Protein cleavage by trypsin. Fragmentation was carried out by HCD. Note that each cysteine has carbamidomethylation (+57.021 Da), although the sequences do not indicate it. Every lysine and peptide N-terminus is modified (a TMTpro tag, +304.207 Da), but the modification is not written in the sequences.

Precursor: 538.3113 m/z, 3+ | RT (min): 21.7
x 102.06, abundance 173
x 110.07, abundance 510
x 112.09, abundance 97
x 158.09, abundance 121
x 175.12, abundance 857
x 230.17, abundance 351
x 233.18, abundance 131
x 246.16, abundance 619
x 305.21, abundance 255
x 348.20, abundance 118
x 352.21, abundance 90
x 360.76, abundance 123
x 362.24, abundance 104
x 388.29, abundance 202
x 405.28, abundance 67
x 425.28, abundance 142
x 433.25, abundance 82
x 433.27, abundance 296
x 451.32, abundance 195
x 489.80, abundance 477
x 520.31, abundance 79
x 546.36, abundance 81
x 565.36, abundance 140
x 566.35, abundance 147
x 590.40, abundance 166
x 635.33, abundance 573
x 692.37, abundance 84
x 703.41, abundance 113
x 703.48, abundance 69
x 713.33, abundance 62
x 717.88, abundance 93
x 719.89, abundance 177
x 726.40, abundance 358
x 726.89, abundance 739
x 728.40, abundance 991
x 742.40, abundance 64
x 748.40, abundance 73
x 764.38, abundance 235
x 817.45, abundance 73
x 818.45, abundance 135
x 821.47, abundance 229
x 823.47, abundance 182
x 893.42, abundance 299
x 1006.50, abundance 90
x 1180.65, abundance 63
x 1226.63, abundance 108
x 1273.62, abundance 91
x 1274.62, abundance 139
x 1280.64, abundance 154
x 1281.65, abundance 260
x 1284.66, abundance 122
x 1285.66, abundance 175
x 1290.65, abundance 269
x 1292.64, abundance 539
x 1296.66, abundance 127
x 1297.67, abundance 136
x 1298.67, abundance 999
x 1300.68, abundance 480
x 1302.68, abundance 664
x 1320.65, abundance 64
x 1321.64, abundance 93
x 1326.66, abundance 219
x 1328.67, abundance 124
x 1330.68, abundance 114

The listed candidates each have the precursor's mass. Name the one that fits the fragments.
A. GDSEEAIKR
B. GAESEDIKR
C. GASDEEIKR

Final answer: C, GASDEEIKR.

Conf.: confident
Peak labels:
102.06	Imm-E
112.09	Imm-R-17
158.09	y_1-17
175.12	y_1
305.21	whole tag
360.76	y_3^2
362.24	b_1
405.28	a_2
425.28	y_4^2
433.27	b_2
489.80	y_5^2
520.31	b_3
590.40	y_2-17
635.33	b_4
703.48	y_3-17
764.38	b_5
893.42	b_6
1006.50	b_7
1180.65	y_7